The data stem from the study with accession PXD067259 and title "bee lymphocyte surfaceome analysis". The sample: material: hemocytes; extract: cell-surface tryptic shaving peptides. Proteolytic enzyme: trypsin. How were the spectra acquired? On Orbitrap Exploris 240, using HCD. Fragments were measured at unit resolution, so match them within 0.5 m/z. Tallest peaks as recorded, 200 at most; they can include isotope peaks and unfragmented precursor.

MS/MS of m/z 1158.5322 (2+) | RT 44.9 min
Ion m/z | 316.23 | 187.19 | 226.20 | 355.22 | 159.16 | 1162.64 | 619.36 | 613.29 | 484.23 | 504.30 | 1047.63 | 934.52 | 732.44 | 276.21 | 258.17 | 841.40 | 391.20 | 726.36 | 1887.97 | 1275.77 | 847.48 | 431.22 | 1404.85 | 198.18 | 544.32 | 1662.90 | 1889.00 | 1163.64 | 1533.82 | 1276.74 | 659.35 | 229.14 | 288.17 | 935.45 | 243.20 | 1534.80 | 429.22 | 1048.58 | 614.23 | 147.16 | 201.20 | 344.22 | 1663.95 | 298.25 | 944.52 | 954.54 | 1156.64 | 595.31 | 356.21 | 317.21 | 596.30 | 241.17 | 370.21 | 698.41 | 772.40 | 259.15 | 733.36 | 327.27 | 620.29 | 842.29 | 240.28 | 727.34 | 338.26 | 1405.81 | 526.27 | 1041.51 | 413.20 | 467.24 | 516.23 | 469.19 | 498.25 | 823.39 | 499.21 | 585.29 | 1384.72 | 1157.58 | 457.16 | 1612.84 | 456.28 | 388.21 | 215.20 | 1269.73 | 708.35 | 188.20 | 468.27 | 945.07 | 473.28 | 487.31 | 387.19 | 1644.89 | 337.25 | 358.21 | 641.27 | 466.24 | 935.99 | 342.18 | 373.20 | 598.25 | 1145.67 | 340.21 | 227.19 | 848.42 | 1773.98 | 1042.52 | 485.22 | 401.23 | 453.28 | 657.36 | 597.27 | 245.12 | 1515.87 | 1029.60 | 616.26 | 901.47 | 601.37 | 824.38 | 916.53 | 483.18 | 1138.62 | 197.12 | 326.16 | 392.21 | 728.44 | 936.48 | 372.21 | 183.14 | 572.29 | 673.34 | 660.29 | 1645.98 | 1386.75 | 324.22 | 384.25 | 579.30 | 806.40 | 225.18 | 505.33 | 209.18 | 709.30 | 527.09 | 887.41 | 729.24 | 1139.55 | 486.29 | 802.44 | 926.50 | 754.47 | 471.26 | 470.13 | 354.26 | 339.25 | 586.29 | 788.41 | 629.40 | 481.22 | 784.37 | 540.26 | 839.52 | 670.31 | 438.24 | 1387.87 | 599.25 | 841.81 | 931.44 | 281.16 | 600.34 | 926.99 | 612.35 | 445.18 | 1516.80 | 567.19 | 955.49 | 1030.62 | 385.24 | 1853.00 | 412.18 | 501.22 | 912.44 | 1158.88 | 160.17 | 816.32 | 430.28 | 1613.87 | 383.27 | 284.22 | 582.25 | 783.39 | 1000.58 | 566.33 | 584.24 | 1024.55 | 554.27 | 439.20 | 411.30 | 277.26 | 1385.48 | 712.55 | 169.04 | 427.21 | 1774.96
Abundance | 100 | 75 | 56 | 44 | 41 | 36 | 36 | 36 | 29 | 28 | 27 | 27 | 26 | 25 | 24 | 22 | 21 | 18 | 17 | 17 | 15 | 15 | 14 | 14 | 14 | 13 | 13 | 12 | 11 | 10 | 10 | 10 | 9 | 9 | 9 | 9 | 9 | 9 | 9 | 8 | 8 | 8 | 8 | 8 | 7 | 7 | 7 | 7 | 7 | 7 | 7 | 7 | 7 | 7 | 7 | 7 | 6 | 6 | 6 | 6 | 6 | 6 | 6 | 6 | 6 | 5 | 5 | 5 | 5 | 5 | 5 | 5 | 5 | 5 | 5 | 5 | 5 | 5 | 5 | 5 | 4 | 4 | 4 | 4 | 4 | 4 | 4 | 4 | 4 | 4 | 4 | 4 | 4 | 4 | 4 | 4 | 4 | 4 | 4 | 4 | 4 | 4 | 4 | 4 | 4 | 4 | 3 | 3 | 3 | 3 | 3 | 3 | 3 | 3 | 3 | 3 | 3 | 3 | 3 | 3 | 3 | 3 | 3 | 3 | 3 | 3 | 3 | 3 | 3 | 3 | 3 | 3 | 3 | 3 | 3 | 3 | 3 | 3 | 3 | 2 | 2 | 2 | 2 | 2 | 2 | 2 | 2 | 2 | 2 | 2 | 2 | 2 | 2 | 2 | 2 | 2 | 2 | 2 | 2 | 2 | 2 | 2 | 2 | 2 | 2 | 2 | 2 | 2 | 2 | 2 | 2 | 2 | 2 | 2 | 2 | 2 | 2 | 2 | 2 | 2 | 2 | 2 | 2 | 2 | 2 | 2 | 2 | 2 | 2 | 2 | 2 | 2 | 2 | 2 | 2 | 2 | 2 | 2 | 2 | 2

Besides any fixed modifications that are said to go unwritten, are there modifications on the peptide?
Modifications to report: none.

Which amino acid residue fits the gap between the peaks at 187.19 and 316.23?
A gap of 129.04 fits glutamate (E), residue mass 129.04.

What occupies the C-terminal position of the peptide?
K, lysine.

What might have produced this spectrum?
DAELPQEEEIDLSDIDLDEK, 0.99

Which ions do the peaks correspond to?
316.23 (b3); 187.19 (b2); 159.16 (a2); 1162.64 (y10); 619.36 (y5); 504.30 (y4); 1047.63 (y9); 934.52 (y8); 732.44 (y6); 276.21 (y2); 258.17 (y2-H2O); 391.20 (y3); 1887.97 (y16); 1275.77 (y11); 847.48 (y7); 1404.85 (y12); 1662.90 (y14); 1889.00 (y16 iso1); 1163.64 (y10 iso1); 1533.82 (y13); 1276.74 (y11 iso1); 288.17 (a3); 935.45 (y8 iso1); 1534.80 (y13 iso1); 429.22 (b4); 1048.58 (y9 iso1); 147.16 (y1); 1663.95 (y14 iso1); 298.25 (b3-H2O); 733.36 (y6 iso1); 620.29 (y5 iso1); 1405.81 (y12 iso1); 526.27 (b5); 1041.51 (b9); 498.25 (a5); 1269.73 (b11); 487.31 (y4-NH3); 1644.89 (y14-H2O); 848.42 (y7 iso1); 1042.52 (b9 iso1); 401.23 (a4); 1515.87 (y13-H2O); 1029.60 (y9-H2O); 601.37 (y5-H2O); 916.53 (y8-H2O); 392.21 (y3 iso1); 1645.98 (y14-H2O iso1); 1386.75 (y12-H2O); 505.33 (y4 iso1); 527.09 (b5 iso1); 1387.87 (y12-H2O iso1); 912.44 (b8); 430.28 (b4 iso1); 783.39 (b7); 411.30 (b4-H2O)

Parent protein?
protein disulfide-isomerase (412526, A0A7M7R900), residues 405 to 424.

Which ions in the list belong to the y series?
y1, y2, y3, y4, y5, y6, y7, y8, y9, y10, y11, y12, y13, y14 and y16.

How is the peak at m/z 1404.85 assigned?
The annotation at m/z 1404.85 is y12, which stands for the last 12 residues (EIDLSDIDLDEK), charge 1+.

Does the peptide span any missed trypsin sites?
None.